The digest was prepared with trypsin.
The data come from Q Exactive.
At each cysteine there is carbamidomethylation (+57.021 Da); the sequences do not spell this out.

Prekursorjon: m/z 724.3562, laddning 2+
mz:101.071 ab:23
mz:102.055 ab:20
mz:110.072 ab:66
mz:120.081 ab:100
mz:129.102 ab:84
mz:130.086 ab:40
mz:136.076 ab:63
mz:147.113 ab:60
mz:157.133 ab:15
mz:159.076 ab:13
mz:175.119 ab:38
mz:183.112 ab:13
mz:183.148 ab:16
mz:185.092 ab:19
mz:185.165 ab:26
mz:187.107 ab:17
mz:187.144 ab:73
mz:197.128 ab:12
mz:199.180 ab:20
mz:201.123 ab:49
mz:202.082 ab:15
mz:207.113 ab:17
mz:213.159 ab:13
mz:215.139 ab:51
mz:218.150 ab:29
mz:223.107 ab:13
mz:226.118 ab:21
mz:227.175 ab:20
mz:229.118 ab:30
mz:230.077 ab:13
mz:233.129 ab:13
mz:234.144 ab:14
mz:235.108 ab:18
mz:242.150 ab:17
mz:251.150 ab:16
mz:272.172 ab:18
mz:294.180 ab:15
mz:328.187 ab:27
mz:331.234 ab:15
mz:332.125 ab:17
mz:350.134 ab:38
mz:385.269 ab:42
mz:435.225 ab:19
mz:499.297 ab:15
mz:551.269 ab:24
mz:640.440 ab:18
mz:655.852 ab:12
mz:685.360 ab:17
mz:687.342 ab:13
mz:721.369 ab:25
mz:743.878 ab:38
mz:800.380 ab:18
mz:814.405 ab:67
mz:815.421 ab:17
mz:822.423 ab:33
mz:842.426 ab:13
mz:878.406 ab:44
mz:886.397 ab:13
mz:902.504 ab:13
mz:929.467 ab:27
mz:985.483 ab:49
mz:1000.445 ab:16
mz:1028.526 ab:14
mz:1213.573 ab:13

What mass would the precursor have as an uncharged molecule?
By the relation M = (m/z − 1.00728) × 2, M is 1446.698 Da.

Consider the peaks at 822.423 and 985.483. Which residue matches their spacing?
The interval measures 163.060 and matches tyrosine (Y), residue mass 163.063.

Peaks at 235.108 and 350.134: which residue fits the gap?
Gap of 115.026 observed, consistent with residue mass 115.027 for aspartate (D).

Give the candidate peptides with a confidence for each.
{"FSDIYTGISTSEK": "90%"}

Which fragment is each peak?
147.113 (y1); 551.269 (y5); 721.369 (y7); 822.423 (y8); 985.483 (y9); 235.108 (b2); 350.134 (b3); 129.102 (y1-H2O); 130.086 (y1-NH3); 332.125 (b3-H2O); 207.113 (a2); 435.225 (internal IYTG); 102.055 (imm(E)); 120.081 (imm(F)); 136.076 (imm(Y))

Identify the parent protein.
Aryl hydrocarbon receptor nuclear translocator 2 (arnt2, Q9DG12), residues 511 to 523.

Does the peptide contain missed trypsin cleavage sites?
No missed sites.